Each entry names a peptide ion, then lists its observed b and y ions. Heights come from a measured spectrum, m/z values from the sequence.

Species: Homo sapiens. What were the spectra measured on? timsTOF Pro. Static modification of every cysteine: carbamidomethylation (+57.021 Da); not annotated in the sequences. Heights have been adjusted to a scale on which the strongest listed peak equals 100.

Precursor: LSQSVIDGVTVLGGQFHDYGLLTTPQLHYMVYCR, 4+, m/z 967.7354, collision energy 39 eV
1. m/z 416.214, intensità 100 = b4
2. m/z 498.213, intensità 32 = y3
3. m/z 514.726, intensità 39 = y7++
4. m/z 515.282, intensità 12 = b5
5. m/z 571.268, intensità 11 = y8++
6. m/z 597.281, intensità 44 = y4
7. m/z 628.366, intensità 22 = b6
8. m/z 683.823, intensità 66 = y10++
9. m/z 743.393, intensità 51 = b7
10. m/z 800.415, intensità 45 = b8
11. m/z 841.413, intensità 36 = y13++
12. m/z 1141.528, intensità 21 = y8
13. m/z 1207.575, intensità 55 = y19++
14. m/z 1271.604, intensità 40 = y20++
15. m/z 1328.625, intensità 38 = y22++
16. m/z 1366.640, intensità 32 = y10
17. m/z 1434.702, intensità 41 = y24++
18. m/z 1485.225, intensità 39 = y25++

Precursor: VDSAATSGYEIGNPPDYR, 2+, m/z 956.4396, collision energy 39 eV
1. m/z 338.182, intensità 100 = y2
2. m/z 550.262, intensità 70 = y4
3. m/z 647.315, intensità 26 = y5
4. m/z 689.310, intensità 37 = b8
5. m/z 818.379, intensità 43 = y7
6. m/z 931.463, intensità 55 = y8
7. m/z 981.416, intensità 58 = b10
8. m/z 1060.506, intensità 53 = y9
9. m/z 1151.521, intensità 71 = b12
10. m/z 1223.569, intensità 28 = y10
11. m/z 1265.564, intensità 32 = b13
12. m/z 1367.623, intensità 28 = y12
13. m/z 1468.670, intensità 63 = y13
14. m/z 1539.707, intensità 43 = y14

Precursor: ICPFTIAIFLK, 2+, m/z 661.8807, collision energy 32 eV
1. m/z 274.122, intensità 16 = b2
2. m/z 407.265, intensità 60 = y3
3. m/z 520.349, intensità 84 = y4
4. m/z 591.386, intensità 97 = y5
5. m/z 619.291, intensità 73 = b5
6. m/z 704.471, intensità 54 = y6
7. m/z 805.518, intensità 49 = y7
8. m/z 916.496, intensità 13 = b8
9. m/z 952.587, intensità 97 = y8
10. m/z 1049.639, intensità 100 = y9

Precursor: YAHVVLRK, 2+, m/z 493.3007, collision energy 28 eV
1. m/z 235.108, intensità 20 = b2
2. m/z 372.167, intensità 42 = b3
3. m/z 416.298, intensità 29 = y3
4. m/z 471.235, intensità 55 = b4
5. m/z 515.366, intensità 100 = y4
6. m/z 614.435, intensità 97 = y5
7. m/z 683.388, intensità 38 = b6
8. m/z 751.494, intensità 38 = y6
9. m/z 822.531, intensità 16 = y7
10. m/z 839.489, intensità 57 = b7

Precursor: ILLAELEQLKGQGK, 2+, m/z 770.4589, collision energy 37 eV
1. m/z 204.134, intensità 8 = y2
2. m/z 227.175, intensità 36 = b2
3. m/z 332.193, intensità 18 = y3
4. m/z 340.259, intensità 73 = b3
5. m/z 389.214, intensità 88 = y4
6. m/z 411.297, intensità 26 = b4
7. m/z 517.309, intensità 100 = y5
8. m/z 540.339, intensità 75 = b5
9. m/z 630.393, intensità 61 = y6
10. m/z 653.423, intensità 20 = b6
11. m/z 758.452, intensità 54 = y7
12. m/z 782.466, intensità 17 = b7
13. m/z 887.495, intensità 69 = y8
14. m/z 910.524, intensità 23 = b8
15. m/z 1000.579, intensità 79 = y9
16. m/z 1023.608, intensità 26 = b9
17. m/z 1129.621, intensità 65 = y10
18. m/z 1151.703, intensità 11 = b10
19. m/z 1200.658, intensità 78 = y11
20. m/z 1208.725, intensità 17 = b11
21. m/z 1313.742, intensità 46 = y12
22. m/z 1336.783, intensità 13 = b12
23. m/z 1393.805, intensità 11 = b13
24. m/z 1426.826, intensità 11 = y13

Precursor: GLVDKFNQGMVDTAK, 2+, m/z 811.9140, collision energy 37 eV
1. m/z 385.208, intensità 34 = b4
2. m/z 434.225, intensità 62 = y4
3. m/z 533.293, intensità 100 = y5
4. m/z 721.355, intensità 77 = y7
5. m/z 959.495, intensità 71 = b9
6. m/z 963.456, intensità 39 = y9
7. m/z 1110.525, intensità 18 = y10
8. m/z 1353.647, intensità 54 = y12

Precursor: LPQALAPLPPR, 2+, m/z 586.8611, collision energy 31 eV
1. m/z 410.240, intensità 82 = b4
2. m/z 482.309, intensità 46 = y4
3. m/z 523.324, intensità 96 = b5
4. m/z 579.361, intensità 77 = y5
5. m/z 650.398, intensità 49 = y6
6. m/z 691.414, intensità 75 = b7
7. m/z 834.520, intensità 37 = y8
8. m/z 962.578, intensità 100 = y9
9. m/z 1059.631, intensità 54 = y10

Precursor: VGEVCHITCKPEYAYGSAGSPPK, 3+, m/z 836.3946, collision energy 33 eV
1. m/z 341.218, intensità 68 = y3
2. m/z 385.208, intensità 56 = b4
3. m/z 556.309, intensità 39 = y6
4. m/z 592.781, intensità 83 = b10++
5. m/z 643.341, intensità 20 = y7
6. m/z 662.314, intensità 39 = y13++
7. m/z 682.298, intensità 78 = b6
8. m/z 705.829, intensità 34 = b12++
9. m/z 787.361, intensità 100 = b13++
10. m/z 795.382, intensità 15 = b7
11. m/z 822.879, intensità 78 = b14++
12. m/z 981.973, intensità 95 = y18++
13. m/z 1083.983, intensità 95 = b20++
14. m/z 1097.526, intensità 73 = y11
15. m/z 1132.509, intensità 78 = b21++
16. m/z 1184.555, intensità 36 = b10
17. m/z 1323.622, intensità 54 = y13

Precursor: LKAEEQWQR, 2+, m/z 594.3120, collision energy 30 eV
1. m/z 303.178, intensità 100 = y2
2. m/z 313.223, intensità 56 = b3
3. m/z 489.257, intensità 77 = y3
4. m/z 571.309, intensità 96 = b5
5. m/z 617.315, intensità 80 = y4
6. m/z 699.367, intensità 30 = b6
7. m/z 746.358, intensità 49 = y5
8. m/z 875.401, intensità 50 = y6
9. m/z 946.438, intensità 62 = y7

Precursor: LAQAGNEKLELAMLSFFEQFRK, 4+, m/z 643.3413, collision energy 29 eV
1. m/z 450.282, intensità 10 = y3
2. m/z 501.264, intensità 82 = y7++
3. m/z 544.780, intensità 50 = y8++
4. m/z 601.322, intensità 61 = y9++
5. m/z 666.842, intensità 58 = y10++
6. m/z 684.331, intensità 43 = b7
7. m/z 702.361, intensità 65 = y11++
8. m/z 707.383, intensità 37 = y5
9. m/z 854.452, intensità 25 = y6
10. m/z 944.013, intensità 100 = y15++
11. m/z 1001.520, intensità 38 = y7
12. m/z 1054.553, intensità 21 = b10
13. m/z 1088.552, intensità 35 = y8
14. m/z 1094.067, intensità 29 = y18++
15. m/z 1129.586, intensità 38 = y19++
16. m/z 1201.636, intensità 25 = y9
17. m/z 1332.677, intensità 37 = y10

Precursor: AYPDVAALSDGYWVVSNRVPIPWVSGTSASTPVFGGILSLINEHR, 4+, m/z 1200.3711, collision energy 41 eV
1. m/z 447.187, intensità 78 = b4
2. m/z 617.293, intensità 48 = b6
3. m/z 688.330, intensità 48 = b7
4. m/z 801.414, intensità 11 = b8
5. m/z 888.446, intensità 41 = b9
6. m/z 1028.545, intensità 100 = y20++
7. m/z 1032.513, intensità 11 = b19++
8. m/z 1072.061, intensità 85 = y21++
9. m/z 1081.039, intensità 34 = b20++
10. m/z 1137.581, intensità 46 = b21++
11. m/z 1263.161, intensità 66 = y24++
12. m/z 1372.198, intensità 68 = b25++
13. m/z 1607.774, intensità 28 = b15

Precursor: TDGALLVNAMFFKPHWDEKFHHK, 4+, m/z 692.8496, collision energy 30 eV
1. m/z 217.082, intensità 72 = b2
2. m/z 274.103, intensità 100 = b3
3. m/z 345.140, intensità 25 = b4
4. m/z 413.222, intensità 43 = y6++
5. m/z 458.225, intensità 39 = b5
6. m/z 568.299, intensità 42 = y4
7. m/z 571.309, intensità 30 = b6
8. m/z 632.305, intensità 19 = y9++
9. m/z 670.377, intensità 32 = b7
10. m/z 680.831, intensità 35 = y10++
11. m/z 744.878, intensità 64 = y11++
12. m/z 818.413, intensità 35 = y12++
13. m/z 855.457, intensità 8 = b9
14. m/z 891.947, intensità 36 = y13++
15. m/z 940.464, intensità 20 = y7
16. m/z 957.467, intensità 49 = y14++
17. m/z 992.986, intensità 46 = y15++
18. m/z 1036.999, intensità 18 = b18++
19. m/z 1050.007, intensità 57 = y16++
20. m/z 1099.541, intensità 8 = y17++
21. m/z 1101.046, intensità 23 = b19++
22. m/z 1360.655, intensità 20 = y10
23. m/z 1635.818, intensità 26 = y12